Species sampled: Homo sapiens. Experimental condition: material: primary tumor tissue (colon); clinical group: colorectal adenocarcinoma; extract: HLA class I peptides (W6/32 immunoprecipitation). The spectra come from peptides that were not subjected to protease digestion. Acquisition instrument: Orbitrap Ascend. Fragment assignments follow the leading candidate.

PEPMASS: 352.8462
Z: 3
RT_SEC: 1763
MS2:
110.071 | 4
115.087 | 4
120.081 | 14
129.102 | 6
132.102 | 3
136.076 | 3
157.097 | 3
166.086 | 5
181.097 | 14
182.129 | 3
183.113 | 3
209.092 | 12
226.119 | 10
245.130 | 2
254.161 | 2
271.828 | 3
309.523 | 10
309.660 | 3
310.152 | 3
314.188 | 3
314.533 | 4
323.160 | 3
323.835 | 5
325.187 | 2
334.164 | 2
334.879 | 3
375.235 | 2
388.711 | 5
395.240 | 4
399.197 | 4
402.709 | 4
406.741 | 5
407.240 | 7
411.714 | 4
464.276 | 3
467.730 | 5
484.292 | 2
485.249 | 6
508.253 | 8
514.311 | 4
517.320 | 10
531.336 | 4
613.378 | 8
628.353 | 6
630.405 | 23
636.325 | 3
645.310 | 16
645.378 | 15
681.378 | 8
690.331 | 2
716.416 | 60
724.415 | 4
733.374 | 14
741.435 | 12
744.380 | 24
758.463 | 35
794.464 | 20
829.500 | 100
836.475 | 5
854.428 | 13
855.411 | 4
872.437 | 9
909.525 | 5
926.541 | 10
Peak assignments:
- 166.09: y1 +F
- 508.25: y4 +RDA
- 645.31: y5 +H
- 323.16: y5^2+
- 744.38: y6 +V
- 872.44: y7 +Q
- 485.25: y8^2+ +P
- 323.84: y8^3+
- 854.43: y7-H2O
- 855.41: y7-NH3
- 157.10: a2
- 110.07: imm H
- 120.08: imm F
Candidates, best first:
1. SPQVHRDAF (0.99)
Elemental formula: C46H69N15O14
Error: +1.8 ppm
Explained intensity: 19%
Source protein: Podocan (PODN, Q7Z5L7)
Species: Homo sapiens
Observed mass: 1055.517 Da